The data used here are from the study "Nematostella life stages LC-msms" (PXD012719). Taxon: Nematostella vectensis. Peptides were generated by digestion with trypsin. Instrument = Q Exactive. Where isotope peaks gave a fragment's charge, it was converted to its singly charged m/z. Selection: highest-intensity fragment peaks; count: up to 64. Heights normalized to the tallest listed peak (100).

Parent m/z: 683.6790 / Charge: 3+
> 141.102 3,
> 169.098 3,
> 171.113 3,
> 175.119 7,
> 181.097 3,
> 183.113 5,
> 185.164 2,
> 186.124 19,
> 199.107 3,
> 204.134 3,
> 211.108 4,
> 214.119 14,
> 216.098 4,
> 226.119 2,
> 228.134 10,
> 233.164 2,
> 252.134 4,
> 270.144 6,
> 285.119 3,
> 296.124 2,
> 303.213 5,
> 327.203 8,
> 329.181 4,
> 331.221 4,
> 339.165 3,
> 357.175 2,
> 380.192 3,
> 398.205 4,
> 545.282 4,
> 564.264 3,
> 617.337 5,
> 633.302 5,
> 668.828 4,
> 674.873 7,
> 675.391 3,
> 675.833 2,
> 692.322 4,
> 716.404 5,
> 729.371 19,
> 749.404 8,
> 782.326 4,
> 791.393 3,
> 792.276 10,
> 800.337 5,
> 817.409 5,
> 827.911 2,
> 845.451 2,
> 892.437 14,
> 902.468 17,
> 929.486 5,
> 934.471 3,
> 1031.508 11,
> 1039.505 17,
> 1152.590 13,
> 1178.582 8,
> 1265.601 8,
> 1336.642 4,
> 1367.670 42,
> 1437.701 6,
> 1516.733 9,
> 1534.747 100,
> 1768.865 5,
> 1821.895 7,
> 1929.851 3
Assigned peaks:
* 171.11 = internal-PT-CO
* 175.12 = y1
* 181.10 = internal-PT-H2O
* 186.12 = internal-VN-CO
* 199.11 = internal-PT
* 211.11 = b2-NH3
* 214.12 = internal-VN
* 216.10 = internal-NT
* 228.13 = b2
* 252.13 = internal-PTA-H2O
* 270.14 = internal-PTA
* 303.21 = y2
* 329.18 = b3
* 357.18 = internal-PTAS
* 398.21 = b4-H2O
* 617.34 = y5
* 633.30 = y11 2+
* 668.83 = y12 2+
* 716.40 = y6
* 817.41 = y15 2+
* 845.45 = y7
* 902.47 = y8
* 1031.51 = y9
* 1178.58 = y10
* 1265.60 = y11
* 1336.64 = y12
* 1437.70 = y13
* 1516.73 = y14-H2O
* 1534.75 = y14
* 1821.90 = y17
Match: LNTSVPTASFEGEVNAEKR (confidence 99%)
Modified residues: none; Explained intensity: 57%; Bond coverage: 15 of 18; Protein: Protein MIX23 (NEMVEDRAFT_v1g244177, A7SBS3); Position in protein: 79-97; Species: Nematostella vectensis; Residues the ladder does not order: L1-N2, N15-E17